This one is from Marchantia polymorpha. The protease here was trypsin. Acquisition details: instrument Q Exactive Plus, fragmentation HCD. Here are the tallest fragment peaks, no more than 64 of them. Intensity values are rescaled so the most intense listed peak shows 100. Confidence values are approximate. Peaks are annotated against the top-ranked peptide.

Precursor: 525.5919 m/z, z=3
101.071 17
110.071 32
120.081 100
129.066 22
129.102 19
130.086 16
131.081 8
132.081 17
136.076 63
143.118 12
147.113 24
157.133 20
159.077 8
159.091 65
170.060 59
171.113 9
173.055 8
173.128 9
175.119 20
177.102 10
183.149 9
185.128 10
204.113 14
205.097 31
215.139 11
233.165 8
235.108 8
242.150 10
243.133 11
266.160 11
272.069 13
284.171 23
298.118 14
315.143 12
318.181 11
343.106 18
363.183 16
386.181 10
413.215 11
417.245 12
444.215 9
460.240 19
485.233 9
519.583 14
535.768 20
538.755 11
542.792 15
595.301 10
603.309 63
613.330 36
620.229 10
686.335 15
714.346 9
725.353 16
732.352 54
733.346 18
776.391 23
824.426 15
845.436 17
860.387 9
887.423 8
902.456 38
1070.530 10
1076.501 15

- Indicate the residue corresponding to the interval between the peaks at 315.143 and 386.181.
  Gap of 71.038 observed, consistent with residue mass 71.037 for alanine (A).

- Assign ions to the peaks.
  {"101.071": "imm. Q", "110.071": "imm. H", "129.102": "y1-H2O", "130.086": "y1-NH3", "136.076": "imm. Y", "147.113": "y1", "159.091": "imm. W", "242.150": "internal-ALG", "266.160": "y2-H2O", "284.171": "y2", "298.118": "b2-NH3", "315.143": "b2", "386.181": "b3", "413.215": "y3", "444.215": "y7-NH3++", "519.583": "precursor-H2O+++", "538.755": "y9++", "595.301": "y10++", "613.330": "y5", "686.335": "y12-NH3++", "776.391": "y6", "887.423": "y7-NH3", "1076.501": "y9"}

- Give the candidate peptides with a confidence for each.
  WQALGDQYSLEHK
Assignment confidence: 0.99

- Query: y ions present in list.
  y1, y2, y3, y5, y6, y9 and y10.

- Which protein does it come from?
  Thiaminase-2/PQQC domain-containing protein (AXG93_3911s1280, A0A176W5G4), residues 443 to 455; it is shared, with other genes numbering 1.

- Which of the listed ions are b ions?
  b2 and b3.

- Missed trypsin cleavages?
  Zero missed sites.